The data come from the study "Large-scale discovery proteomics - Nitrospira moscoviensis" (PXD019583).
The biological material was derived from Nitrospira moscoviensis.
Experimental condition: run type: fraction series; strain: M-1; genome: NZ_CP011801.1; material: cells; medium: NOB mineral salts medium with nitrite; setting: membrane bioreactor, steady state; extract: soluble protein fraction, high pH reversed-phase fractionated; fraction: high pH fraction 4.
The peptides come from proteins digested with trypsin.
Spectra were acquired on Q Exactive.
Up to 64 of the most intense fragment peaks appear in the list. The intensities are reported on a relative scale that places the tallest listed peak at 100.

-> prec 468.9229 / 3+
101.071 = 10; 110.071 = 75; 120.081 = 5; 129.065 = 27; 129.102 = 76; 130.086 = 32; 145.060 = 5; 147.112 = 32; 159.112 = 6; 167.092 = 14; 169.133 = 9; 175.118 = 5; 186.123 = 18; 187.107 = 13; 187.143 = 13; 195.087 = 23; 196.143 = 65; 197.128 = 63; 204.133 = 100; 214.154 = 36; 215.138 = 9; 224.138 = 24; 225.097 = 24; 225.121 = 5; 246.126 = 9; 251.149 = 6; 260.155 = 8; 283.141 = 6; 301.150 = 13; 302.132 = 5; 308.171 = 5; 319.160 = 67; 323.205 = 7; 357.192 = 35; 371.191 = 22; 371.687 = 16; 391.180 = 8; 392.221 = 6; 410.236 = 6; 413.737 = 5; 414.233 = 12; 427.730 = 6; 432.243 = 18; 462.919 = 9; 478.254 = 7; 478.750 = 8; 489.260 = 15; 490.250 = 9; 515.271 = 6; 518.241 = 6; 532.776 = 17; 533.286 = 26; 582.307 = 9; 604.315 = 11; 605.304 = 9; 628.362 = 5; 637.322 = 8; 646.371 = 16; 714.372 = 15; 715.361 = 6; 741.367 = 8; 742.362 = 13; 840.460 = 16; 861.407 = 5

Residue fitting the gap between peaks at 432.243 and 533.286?
The peaks are 101.043 apart, matching threonine (T) with residue mass 101.048.

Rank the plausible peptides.
QIVSHGHLTLN(deam)GK (confident)

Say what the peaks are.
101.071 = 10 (a1); 110.071 = 75 (imm. H); 120.081 = 5 (?); 129.065 = 27 (?); 129.102 = 76 (y1-H2O); 130.086 = 32 (y1-NH3); 145.060 = 5 (?); 147.112 = 32 (y1); 159.112 = 6 (?); 167.092 = 14 (int(HG-CO)); 169.133 = 9 (?); 175.118 = 5 (?); 186.123 = 18 (y2-H2O); 187.107 = 13 (y2-NH3); 187.143 = 13 (int(LT-CO)); 195.087 = 23 (int(HG)); 196.143 = 65 (?); 197.128 = 63 (int(LT-H2O)); 204.133 = 100 (y2); 214.154 = 36 (a2); 215.138 = 9 (int(LT)); 224.138 = 24 (b2-H2O); 225.097 = 24 (int(SH)); 225.121 = 5 (b2-NH3); 246.126 = 9 (?); 251.149 = 6 (int(HL)); 260.155 = 8 (?); 283.141 = 6 (?); 301.150 = 13 (y3-H2O); 302.132 = 5 (y3-NH3); 308.171 = 5 (int(GHL)); 319.160 = 67 (y3); 323.205 = 7 (b3-H2O); 357.192 = 35 (?); 371.191 = 22 (b7-H2O++); 371.687 = 16 (b7-NH3++); 391.180 = 8 (?); 392.221 = 6 (y7++); 410.236 = 6 (b4-H2O); 413.737 = 5 (?); 414.233 = 12 (y4-H2O); 427.730 = 6 (b8-H2O++); 432.243 = 18 (y4); 462.919 = 9 (precursor-H2O+++); 478.254 = 7 (b9-H2O++); 478.750 = 8 (b9-NH3++); 489.260 = 15 (y9++); 490.250 = 9 (?); 515.271 = 6 (?); 518.241 = 6 (?); 532.776 = 17 (y10++); 533.286 = 26 (y5); 582.307 = 9 (y11++); 604.315 = 11 (b6-H2O); 605.304 = 9 (b6-NH3); 628.362 = 5 (y6-H2O); 637.322 = 8 (?); 646.371 = 16 (y6); 714.372 = 15 (?); 715.361 = 6 (?); 741.367 = 8 (b7-H2O); 742.362 = 13 (b7-NH3); 840.460 = 16 (y8); 861.407 = 5 (?)

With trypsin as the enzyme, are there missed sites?
Zero missed sites.